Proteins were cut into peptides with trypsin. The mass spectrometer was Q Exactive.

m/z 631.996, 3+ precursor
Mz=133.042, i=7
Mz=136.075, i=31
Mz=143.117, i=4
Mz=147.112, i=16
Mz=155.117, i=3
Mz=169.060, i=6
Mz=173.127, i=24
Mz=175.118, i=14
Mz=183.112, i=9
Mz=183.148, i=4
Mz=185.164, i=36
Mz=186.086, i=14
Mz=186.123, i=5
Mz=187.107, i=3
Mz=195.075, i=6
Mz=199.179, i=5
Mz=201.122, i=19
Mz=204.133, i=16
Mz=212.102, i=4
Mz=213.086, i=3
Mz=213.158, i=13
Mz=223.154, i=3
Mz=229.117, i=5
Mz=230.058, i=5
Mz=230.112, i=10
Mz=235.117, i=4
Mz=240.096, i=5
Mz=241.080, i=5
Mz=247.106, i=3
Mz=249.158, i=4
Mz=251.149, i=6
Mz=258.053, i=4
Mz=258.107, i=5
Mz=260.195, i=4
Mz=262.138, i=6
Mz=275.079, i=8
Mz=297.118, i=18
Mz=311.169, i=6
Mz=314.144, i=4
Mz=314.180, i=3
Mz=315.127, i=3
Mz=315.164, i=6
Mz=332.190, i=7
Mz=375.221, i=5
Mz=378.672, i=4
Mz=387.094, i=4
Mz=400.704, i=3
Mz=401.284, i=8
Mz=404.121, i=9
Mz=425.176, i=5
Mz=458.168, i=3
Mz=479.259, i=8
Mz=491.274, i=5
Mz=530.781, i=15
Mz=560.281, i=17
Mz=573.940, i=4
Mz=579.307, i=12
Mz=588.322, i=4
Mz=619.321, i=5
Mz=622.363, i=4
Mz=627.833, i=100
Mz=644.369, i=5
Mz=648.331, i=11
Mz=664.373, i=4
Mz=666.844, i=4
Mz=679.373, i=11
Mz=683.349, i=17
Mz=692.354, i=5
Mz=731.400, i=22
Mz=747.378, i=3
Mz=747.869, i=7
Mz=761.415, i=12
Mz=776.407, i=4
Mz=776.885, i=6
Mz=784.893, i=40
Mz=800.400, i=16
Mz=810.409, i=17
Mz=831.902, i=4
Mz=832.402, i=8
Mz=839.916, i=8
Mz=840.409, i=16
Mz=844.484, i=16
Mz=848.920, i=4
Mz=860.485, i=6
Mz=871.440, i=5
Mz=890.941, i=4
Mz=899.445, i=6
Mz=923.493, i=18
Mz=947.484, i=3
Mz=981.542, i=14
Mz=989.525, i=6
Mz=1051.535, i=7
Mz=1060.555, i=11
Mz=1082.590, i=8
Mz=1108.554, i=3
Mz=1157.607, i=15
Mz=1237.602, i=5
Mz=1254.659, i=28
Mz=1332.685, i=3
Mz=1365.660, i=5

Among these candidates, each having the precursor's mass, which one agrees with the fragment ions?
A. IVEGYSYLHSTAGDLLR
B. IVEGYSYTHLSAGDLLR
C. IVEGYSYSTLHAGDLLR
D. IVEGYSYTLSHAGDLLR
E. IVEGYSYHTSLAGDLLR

Select B (IVEGYSYTHLSAGDLLR). Ion types: b and y; matched: 9 for A, 13 for B, 9 for C, 11 for D and 10 for E.

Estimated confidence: high
Annotation: {"imm(Y)": 136.075, "y1": 175.118, "a2": 185.164, "b2": 213.158, "y3": 401.284, "y9^2": 491.274, "y6": 644.369, "y12^2": 666.844, "y7": 731.400, "y14^2": 776.885, "y15-18^2": 832.402, "y8": 844.484, "y16^2": 890.941, "p^2": 947.484, "y9": 981.542, "y10": 1082.590, "y12": 1332.685}